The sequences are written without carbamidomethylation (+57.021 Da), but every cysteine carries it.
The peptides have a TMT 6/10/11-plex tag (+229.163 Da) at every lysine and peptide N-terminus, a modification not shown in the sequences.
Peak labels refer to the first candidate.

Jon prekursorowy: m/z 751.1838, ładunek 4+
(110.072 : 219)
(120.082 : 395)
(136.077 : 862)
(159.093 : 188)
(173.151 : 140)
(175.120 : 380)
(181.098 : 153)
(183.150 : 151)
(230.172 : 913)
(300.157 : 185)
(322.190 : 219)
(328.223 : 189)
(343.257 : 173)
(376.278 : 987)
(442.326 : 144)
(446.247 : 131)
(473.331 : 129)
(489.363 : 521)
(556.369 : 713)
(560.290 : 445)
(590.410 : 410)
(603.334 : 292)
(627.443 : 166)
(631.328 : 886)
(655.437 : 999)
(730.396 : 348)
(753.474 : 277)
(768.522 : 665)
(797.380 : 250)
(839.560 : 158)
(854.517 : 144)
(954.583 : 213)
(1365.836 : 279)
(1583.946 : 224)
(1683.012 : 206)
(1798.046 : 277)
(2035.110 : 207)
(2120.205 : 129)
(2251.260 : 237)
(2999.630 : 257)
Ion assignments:
376.278,y1 +K
489.363,y2 +I
590.410,y3 +T
753.474,y4 +Y
854.517,y5 +T
1583.946,y10
1683.012,y11 +V
1798.046,y12 +D
343.257,b1 +L
442.326,b2 +V
556.369,b3 +N
655.437,b4 +V
768.522,b5 +L
839.560,b6 +A
954.583,b7 +D
2035.110,b15
627.443,a4
300.157,internal LAD
136.077,imm Y
230.172,cleaved tag
Assignment: LVNVLADSYDVSKDGLTYTIK - secure
Calculated monoisotopic mass: 3000.6992 Da | Precursor mass error: +2.3 ppm | Share of listed intensity explained: 61% | Cleavages seen: 16 of 20 | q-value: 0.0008 | Order not shown by the fragments: S8-Y9, S12-G15

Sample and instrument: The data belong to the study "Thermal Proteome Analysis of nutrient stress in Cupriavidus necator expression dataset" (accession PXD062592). The sample was prepared from Cupriavidus necator H16. Sample details: strain: H16; material: cells. The proteins had been digested by trypsin. Spectra from Q Exactive. Processing: isotope clusters collapsed and converted to charge 1; other peaks left as measured.